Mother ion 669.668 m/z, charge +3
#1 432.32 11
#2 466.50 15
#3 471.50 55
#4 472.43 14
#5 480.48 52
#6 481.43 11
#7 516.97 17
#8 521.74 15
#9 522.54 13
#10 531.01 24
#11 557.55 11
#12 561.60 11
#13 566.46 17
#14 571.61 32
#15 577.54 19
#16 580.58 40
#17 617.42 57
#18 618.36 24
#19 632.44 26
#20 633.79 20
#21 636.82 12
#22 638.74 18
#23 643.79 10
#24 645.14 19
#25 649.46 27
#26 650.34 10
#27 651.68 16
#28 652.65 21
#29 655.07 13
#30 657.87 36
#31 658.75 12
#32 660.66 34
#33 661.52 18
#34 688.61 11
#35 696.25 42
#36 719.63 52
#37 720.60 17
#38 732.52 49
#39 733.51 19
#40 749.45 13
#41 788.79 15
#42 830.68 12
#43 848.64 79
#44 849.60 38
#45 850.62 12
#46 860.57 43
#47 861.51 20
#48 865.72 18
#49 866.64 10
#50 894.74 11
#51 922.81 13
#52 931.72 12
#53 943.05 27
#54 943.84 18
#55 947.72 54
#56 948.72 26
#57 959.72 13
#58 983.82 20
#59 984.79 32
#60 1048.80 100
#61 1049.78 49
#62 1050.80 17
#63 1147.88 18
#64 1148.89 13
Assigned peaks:
432.32  y4+
480.48  b8++
531.01  b9++
561.60  y5+
571.61  b10-H2O++
580.58  b10++
617.42  b5+
618.36  b5+ iso1
632.44  y6+
638.74  y12++
645.14  b11++
688.61  b12++
696.25  y13++
719.63  y7+
720.60  y7+ iso1
732.52  b6+
733.51  b6+ iso1
788.79  b14++
848.64  y8+
849.60  y8+ iso1
860.57  b7+
861.51  b7+ iso1
865.72  b16-H2O++
947.72  y9+
948.72  y9+ iso1
959.72  b8+
1048.80  y10+
1049.78  y10+ iso1
1147.88  y11+
1148.89  y11+ iso1
Match: RDETDDKVTVESAEATLK (confident, 99%)
Molecular formula: C82H139N23O35 | Stretches of unproven order: R1-D5, A15-K18

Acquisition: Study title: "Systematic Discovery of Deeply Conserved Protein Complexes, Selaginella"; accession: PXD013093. The sample derives from Selaginella moellendorffii. The sample: run type: fraction series; material: green tissue; extract: native protein extract, size exclusion chromatography; fraction: SEC fraction 23. Proteins were proteolysed with trypsin. Mass spectrometer: Orbitrap Fusion Lumos. Fragment masses are of low resolution, good to about 0.5 m/z.